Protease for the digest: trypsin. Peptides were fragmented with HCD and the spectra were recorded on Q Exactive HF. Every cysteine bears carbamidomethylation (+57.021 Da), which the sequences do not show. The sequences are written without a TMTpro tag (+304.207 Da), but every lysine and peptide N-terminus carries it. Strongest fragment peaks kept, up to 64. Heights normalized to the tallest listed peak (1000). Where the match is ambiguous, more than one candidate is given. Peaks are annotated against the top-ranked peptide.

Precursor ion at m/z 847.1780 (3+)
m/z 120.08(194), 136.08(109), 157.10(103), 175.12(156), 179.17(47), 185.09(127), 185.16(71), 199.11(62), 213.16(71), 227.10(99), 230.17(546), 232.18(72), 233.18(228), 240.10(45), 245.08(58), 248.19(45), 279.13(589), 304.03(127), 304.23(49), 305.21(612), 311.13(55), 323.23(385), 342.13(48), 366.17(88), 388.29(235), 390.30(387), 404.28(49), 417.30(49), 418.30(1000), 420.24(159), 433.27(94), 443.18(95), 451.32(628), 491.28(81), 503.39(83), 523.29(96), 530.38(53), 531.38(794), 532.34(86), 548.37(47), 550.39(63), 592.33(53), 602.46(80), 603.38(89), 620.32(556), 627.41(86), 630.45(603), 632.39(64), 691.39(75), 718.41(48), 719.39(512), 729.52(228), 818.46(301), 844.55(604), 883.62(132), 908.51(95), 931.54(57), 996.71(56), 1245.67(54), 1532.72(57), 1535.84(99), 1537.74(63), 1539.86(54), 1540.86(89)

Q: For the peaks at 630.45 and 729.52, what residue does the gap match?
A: gap=99.07; residue=valine (V); residue mass=99.07

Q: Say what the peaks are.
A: 451.32 y1, 883.62 y2, 996.71 y3, 627.41 y5^2, 418.30 b1, 531.38 b2, 630.45 b3, 729.52 b4, 844.55 b5, 390.30 a1, 503.39 a2, 602.46 a3, 342.13 int(DPE), 443.18 int(DPET), 305.21 whole tag

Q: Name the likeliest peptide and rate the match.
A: LLVVDPETDEQLKK
How sure: 99%

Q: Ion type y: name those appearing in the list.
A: y1, y2, y3 and y5.

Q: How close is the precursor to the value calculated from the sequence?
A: The m/z calculates to 847.1770, so the error is +1.2 ppm.

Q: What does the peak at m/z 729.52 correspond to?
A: Assignment for m/z 729.52: b4, i.e. the first 4 residues (LLVV), charge 1+.